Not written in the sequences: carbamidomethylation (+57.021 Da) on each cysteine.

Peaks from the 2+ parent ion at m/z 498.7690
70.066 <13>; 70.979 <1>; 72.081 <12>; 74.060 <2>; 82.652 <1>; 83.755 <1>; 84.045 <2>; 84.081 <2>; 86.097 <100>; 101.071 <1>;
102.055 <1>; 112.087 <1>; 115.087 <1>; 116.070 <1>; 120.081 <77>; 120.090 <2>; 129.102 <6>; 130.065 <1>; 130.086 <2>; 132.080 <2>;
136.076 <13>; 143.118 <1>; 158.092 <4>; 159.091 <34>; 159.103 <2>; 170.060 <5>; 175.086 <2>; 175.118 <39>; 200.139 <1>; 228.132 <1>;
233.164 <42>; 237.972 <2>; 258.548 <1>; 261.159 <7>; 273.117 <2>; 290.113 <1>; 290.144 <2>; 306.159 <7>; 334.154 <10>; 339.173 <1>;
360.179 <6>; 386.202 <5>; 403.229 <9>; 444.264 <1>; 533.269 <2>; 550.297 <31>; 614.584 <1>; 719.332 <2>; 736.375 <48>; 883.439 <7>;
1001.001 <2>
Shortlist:
1) LFWFLDR	0.99
Mods: none | Monoisotopic mass: 995.5229 Da | Matched intensity: 83% | Bonds covered: 6 of 6 | Source protein: Signal recognition particle subunit SRP68 (PHATRDRAFT_48430, B7G738) | Protein's organism: Phaeodactylum tricornutum
Fragment annotation: imm L/I at 86.097, imm R-17 at 112.087, imm F at 120.081, y1-17 at 158.092, imm W at 159.091, y1 at 175.118, a2 at 233.164, b2 at 261.159, y2-17 at 273.117, y2 at 290.144, internal-FW-28 at 306.159, internal-FW at 334.154, y5-17^2 at 360.179, y3-17 at 386.202, y3 at 403.229, y4-17 at 533.269, y4 at 550.297, y5 at 736.375, y6 at 883.439

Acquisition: Sample origin: Phaeodactylum tricornutum. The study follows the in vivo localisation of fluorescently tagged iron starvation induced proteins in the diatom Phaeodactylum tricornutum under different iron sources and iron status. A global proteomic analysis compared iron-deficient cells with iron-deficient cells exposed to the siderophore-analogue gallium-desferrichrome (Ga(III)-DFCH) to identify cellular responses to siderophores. Experimental condition: material: cells. The enzyme used for digestion was trypsin. Instrument for these spectra: Q Exactive Plus.